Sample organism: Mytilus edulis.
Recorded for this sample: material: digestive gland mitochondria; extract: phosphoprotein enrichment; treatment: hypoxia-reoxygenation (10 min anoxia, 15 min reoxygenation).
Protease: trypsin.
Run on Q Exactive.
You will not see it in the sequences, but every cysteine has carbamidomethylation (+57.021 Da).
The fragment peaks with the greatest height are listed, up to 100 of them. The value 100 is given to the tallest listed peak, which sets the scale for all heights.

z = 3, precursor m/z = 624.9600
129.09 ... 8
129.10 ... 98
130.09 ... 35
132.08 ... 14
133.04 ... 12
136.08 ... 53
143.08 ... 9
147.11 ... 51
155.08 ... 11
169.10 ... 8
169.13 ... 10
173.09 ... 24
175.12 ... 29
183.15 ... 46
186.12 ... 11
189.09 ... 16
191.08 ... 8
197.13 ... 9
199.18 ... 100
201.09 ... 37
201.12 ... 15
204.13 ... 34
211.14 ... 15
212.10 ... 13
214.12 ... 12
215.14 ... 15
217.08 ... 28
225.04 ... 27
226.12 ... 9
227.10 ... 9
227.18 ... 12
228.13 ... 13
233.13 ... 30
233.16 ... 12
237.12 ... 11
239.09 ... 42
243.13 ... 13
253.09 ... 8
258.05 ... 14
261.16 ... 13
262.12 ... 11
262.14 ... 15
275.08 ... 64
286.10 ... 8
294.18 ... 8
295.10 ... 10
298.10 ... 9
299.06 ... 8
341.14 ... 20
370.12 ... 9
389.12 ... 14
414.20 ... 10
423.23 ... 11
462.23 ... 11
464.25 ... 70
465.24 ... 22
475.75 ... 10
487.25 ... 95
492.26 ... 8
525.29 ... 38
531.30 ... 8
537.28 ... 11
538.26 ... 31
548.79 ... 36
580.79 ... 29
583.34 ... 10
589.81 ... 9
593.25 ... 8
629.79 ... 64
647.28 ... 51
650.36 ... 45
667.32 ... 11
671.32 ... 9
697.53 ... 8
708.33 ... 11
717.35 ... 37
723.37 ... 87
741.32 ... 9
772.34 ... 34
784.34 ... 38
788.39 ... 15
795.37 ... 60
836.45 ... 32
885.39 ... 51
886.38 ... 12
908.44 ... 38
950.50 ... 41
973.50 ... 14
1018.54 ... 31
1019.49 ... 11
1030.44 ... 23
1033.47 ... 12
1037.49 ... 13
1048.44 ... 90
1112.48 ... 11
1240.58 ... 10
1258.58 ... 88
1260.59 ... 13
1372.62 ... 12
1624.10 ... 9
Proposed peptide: LLNCNPIYTHCPQDK (0.99)
Modifications: only the fixed ones
Elemental formula: C80H125N23O25S2
Precursor mass error: -4.1 ppm
Cleavages seen: 10 of 14
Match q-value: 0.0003
Precursor neutral mass: 1871.858 Da
Peak assignments:
a2 199.18
y1-H2O 129.10
y4 487.25
y8 1048.44
y10 1258.58
y10^2 629.79
Y immonium 136.08
y7 885.39
y5 647.28
y1 147.11
y6 784.34
y1-NH3 130.09
internal PIYTHC 772.34
y8-H2O 1030.44
internal PQD 341.14
y2 262.14
internal NCN 389.12
y11 1372.62
b2 227.18
C(cam) immonium 133.04
y10-H2O 1240.58